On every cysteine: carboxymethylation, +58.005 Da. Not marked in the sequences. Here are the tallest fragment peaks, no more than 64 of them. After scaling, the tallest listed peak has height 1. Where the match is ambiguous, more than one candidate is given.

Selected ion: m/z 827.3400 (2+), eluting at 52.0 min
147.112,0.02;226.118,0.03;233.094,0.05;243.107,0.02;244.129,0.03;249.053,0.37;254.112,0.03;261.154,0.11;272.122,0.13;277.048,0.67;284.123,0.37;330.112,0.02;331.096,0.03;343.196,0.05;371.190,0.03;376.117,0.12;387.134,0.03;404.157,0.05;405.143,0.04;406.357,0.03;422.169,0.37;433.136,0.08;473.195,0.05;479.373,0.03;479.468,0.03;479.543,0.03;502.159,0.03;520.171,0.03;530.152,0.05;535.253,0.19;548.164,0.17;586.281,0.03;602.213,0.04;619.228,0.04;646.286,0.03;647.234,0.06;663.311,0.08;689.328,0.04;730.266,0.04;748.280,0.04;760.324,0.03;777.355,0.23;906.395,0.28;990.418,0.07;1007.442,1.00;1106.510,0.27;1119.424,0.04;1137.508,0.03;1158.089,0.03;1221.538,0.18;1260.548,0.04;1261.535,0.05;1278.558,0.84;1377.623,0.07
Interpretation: DCVGDVTENQICNK
Certainty: confident, 99%
Calculated mass: 1652.6658 Da
Error: -0.2 ppm
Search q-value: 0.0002
Protein: Thrombospondin-1 (THBS1, P07996)
Position in protein: 530-543
Protein's organism: Homo sapiens
Neutral mass: 1652.665 Da
Order taken from the database: D1-C2
Ion assignments: [(147.112, "y1+"), (243.107, "internal NQ"), (244.129, "y2-NH3+"), (249.053, "a2+"), (261.154, "y2+"), (272.122, "internal VGD"), (277.048, "b2+"), (371.190, "internal VGDV"), (376.117, "b3+"), (404.157, "y3-H2O+"), (405.143, "y3-NH3+"), (422.169, "y3+"), (433.136, "b4+"), (473.195, "internal TENQ"), (520.171, "a5+"), (530.152, "b5-H2O+"), (535.253, "y4+"), (548.164, "b5+"), (646.286, "y5-NH3+"), (647.234, "b6+"), (663.311, "y5+"), (730.266, "b7-H2O+"), (748.280, "b7+"), (760.324, "y6-NH3+"), (777.355, "y6+"), (906.395, "y7+"), (990.418, "y8-NH3+"), (1007.442, "y8+"), (1106.510, "y9+"), (1119.424, "b10+"), (1221.538, "y10+"), (1260.548, "y11-H2O+"), (1261.535, "y11-NH3+"), (1278.558, "y11+"), (1377.623, "y12+")]

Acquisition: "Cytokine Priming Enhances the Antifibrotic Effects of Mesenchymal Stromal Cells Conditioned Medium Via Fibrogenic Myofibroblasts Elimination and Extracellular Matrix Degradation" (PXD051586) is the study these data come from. Sample source (organism): Homo sapiens. The study tests whether conditioned medium from human adipose-derived mesenchymal stromal cells promotes fibrosis resolution in vitro, and whether cytokine priming of the cells enhances this effect. The secreted proteome of resting and cytokine-primed stromal cell conditioned medium from four donors was profiled by label-free LC-MS/MS. Sample conditions: strain: adipose-derived mesenchymal stromal cells; material: conditioned medium; treatment: none (resting); extract: proteins retained on 3 kDa filter. Proteins were proteolysed with trypsin. Note that the instrument was Orbitrap Fusion.